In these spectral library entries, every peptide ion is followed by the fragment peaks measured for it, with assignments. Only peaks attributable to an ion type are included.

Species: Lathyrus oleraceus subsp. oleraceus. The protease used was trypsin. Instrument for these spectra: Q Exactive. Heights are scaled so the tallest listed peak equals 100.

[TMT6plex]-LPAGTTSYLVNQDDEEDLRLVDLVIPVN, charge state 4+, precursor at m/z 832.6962
133.061 17 y1
136.076 57 immonium Y
169.097 3 internal-PA
169.133 100 internal-PV-CO
183.149 3 internal-IP-CO
185.165 6 internal-LV-CO
197.128 79 internal-PV
201.122 18 internal-DL-CO
211.144 6 internal-IP
213.160 4 internal-LV
215.103 3 y2-NH3
226.118 4 internal-PAG
229.118 21 internal-DL
230.170 48 intact tag
232.129 15 y2
243.109 4 internal-NQ
245.077 5 internal-DE
270.193 3 internal-LR
311.172 4 y3-H2O
312.156 21 y3-NH3
315.259 15 a1
328.186 16 internal-LVD
329.181 64 y3
343.254 40 b1
442.266 5 y4
473.163 5 internal-NQDD
484.290 4 internal-RLVD
511.344 12 b3
568.365 20 b4
641.421 3 a5
669.412 12 b5
752.449 27 b6-H2O
770.459 11 b6
839.482 82 b7-H2O
857.494 36 b7
1002.547 22 b8-H2O
1020.555 39 b8
1133.641 19 b9
1232.716 5 b10
2674.337 23 b22
Estimated probability: 0.99

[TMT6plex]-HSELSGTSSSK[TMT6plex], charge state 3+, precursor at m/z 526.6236
218.629 7 b2-H2O 2+
230.170 84 intact tag
339.234 8 a1
348.698 11 b4 2+
359.250 4 y1-NH3
367.229 41 b1
376.276 100 y1
383.209 6 b5-H2O 2+
426.265 5 a2
436.251 7 b2-H2O
454.262 21 b2
463.308 45 y2
550.340 29 y3
555.309 13 a3
565.293 31 b3-H2O
583.303 95 b3
637.372 28 y4
696.388 15 b4
783.422 7 b5
Estimated probability: 0.99

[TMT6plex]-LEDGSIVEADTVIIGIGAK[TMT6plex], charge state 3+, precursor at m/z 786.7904
143.118 2 internal-IG-CO
171.113 2 internal-IG
173.092 2 internal-EA-CO
173.128 2 internal-SI-CO
183.076 3 internal-EA-H2O
183.113 2 internal-SI-H2O
187.071 2 internal-AD
199.071 7 internal-DT-H2O
199.181 3 internal-II-CO
201.087 2 internal-EA
201.123 5 internal-SI
217.081 6 internal-DT
227.176 2 internal-II
229.118 13 internal-VE
230.170 30 intact tag
270.108 10 internal-ADT-H2O
284.196 2 internal-IIG
288.119 3 internal-ADT
298.103 4 internal-EAD-H2O
300.155 3 internal-VEA
315.259 2 a1
316.113 2 internal-EAD
342.203 1 internal-IVE
343.254 5 b1
376.275 30 y1
415.182 3 internal-VEAD
429.303 2 y2-H2O
447.313 21 y2
472.298 3 b2
504.334 51 y3
542.350 2 y9-NH3 2+
587.323 17 b3
617.418 18 y4
644.348 5 b4
674.439 47 y5
703.382 6 a5
713.367 17 b5-H2O
731.376 50 b5
816.466 11 a6
826.451 22 b6-H2O
844.461 100 b6
900.609 8 y7
925.513 2 b7-H2O
943.529 80 b7
1044.574 3 a8
1072.572 47 b8
1143.619 10 b9
1258.642 13 b10
1341.675 17 b11-H2O
1359.679 8 b11
Estimated probability: 0.99

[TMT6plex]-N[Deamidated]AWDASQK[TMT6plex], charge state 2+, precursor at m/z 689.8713
230.170 100 intact tag
345.197 32 b1
359.249 3 y1-NH3
376.275 23 y1
388.239 16 a2
416.234 20 b2
504.336 4 y2
574.319 8 a3
591.368 10 y3
602.313 4 b3
662.403 17 y4
680.869 3 precursor-H2O 2+
717.340 35 b4
777.430 10 y5
788.377 10 b5
875.410 4 b6
963.515 4 y6
1003.474 3 b7
1034.541 3 y7
1378.729 35 precursor
Estimated probability: 0.99

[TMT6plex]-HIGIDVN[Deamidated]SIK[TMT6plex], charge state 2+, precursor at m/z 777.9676
110.072 5 immonium H
230.170 100 intact tag
286.139 3 internal-GID
339.234 22 a1
367.229 59 b1
376.276 34 y1
399.224 2 internal-IGID
452.318 5 a2
480.313 21 b2
489.360 11 y2
537.335 16 b3
576.392 69 y3
622.424 6 a4
650.416 5 b4
674.394 3 y4-NH3
691.419 19 y4
765.446 31 b5
790.487 8 y5
836.516 2 a6
864.516 2 b6
905.513 6 y6
979.541 14 b7
1075.622 10 y8
1188.704 4 y9
Estimated probability: 0.99